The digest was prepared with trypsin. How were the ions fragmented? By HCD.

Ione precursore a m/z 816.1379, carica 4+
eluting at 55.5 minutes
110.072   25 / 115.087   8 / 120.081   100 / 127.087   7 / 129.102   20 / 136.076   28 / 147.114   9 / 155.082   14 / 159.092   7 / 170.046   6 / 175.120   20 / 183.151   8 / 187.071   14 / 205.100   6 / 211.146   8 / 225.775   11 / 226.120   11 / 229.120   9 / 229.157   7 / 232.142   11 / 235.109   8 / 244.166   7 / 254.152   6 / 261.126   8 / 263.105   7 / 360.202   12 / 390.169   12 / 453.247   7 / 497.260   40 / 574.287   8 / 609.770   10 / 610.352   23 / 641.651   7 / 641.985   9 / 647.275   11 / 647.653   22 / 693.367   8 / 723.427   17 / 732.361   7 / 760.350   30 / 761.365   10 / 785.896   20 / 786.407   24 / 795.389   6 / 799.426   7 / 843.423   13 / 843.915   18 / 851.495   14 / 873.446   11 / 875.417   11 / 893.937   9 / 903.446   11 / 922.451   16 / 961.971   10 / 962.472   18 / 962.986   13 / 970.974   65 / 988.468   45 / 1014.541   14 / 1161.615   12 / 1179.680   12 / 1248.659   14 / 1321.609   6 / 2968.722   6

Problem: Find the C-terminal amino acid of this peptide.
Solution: R, arginine.

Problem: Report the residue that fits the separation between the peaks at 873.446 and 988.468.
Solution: It works out to 115.022, which fits aspartate (D) (residue mass 115.027).

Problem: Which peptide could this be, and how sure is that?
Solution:
#1 LPYEAGEIDFGEPGTN(deam)GQHSFYQLIHQGR | 95%

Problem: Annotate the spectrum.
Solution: {"immonium F": 120.08, "y17++": 970.97, "b9": 988.47, "y4": 497.26, "b7": 760.35, "immonium Y": 136.08, "immonium H": 110.07, "y5": 610.35, "y17+++": 647.65, "y13++": 785.90, "y1": 175.12, "y17-NH3++": 962.47, "y6": 723.43, "y16++": 922.45, "PG internal": 155.08, "y8": 1014.54, "GE internal": 187.07, "y7": 851.50, "y10": 1248.66, "y14++": 843.42, "PYE internal": 390.17, "y9": 1161.62, "y3": 360.20, "y2": 232.14, "b8": 873.45, "PYEAGE internal": 647.28, "y17-H2O++": 961.97, "ID internal": 229.12, "y15++": 893.94, "a2": 183.15, "y11++": 693.37, "b5": 574.29, "PY internal": 261.13, "b2": 211.15, "SF internal": 235.11, "PG-CO internal": 127.09, "DF internal": 263.11, "a7": 732.36, "FG internal": 205.10, "b12": 1321.61}

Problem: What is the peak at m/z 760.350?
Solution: What appears at m/z 760.350 is b7, namely the first 7 residues (LPYEAGE), charge 1+.

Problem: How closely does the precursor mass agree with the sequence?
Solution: Theory gives m/z 816.1364; the error is then +1.9 ppm.

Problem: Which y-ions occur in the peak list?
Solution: y1, y2, y3, y4, y5, y6, y7, y8, y9, y10, y11, y13, y14, y15, y16 and y17.